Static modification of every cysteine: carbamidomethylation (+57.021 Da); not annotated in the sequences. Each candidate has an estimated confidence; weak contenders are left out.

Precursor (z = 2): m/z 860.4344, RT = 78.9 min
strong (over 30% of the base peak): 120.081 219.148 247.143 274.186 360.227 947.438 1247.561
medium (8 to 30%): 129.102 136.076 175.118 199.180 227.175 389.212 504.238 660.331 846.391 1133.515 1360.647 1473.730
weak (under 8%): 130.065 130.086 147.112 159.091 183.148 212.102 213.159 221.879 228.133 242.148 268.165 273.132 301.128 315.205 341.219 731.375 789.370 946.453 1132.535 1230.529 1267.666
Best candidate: FVLINWTGEGVN[Deamidated]DVR, secure, 99%
Calculated mass: 1718.8628 Da | Mass error: -5.0 ppm | Share of listed intensity explained: 89% | Backbone bonds with an ion: 12 of 14 | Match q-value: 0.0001 | Protein match: Drebrin-like protein (Dbnl, Q62418) | Species: Mus musculus | Order taken from the database: F1-V2, G10-V11
Peak labels: 120.081 imm. F, 159.091 imm. W, 175.118 y1, 199.180 LI-CO internal, 213.159 VL internal, 219.148 a2, 227.175 LI internal, 228.133 IN internal, 247.143 b2, 273.132 NW-CO internal, 274.186 y2, 301.128 NW internal, 341.219 LIN internal, 360.227 b3, 389.212 y3, 504.238 y4, 660.331 y6, 789.370 y7, 846.391 y8, 947.438 y9, 1133.515 y10, 1230.529 y11-NH3, 1247.561 y11, 1360.647 y12, 1473.730 y13

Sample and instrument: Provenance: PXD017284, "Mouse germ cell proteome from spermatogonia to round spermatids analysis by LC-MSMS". The biological source of the sample is Mus musculus. Protease for the digest: trypsin. The instrument was Q Exactive HF, and the fragmentation method was HCD.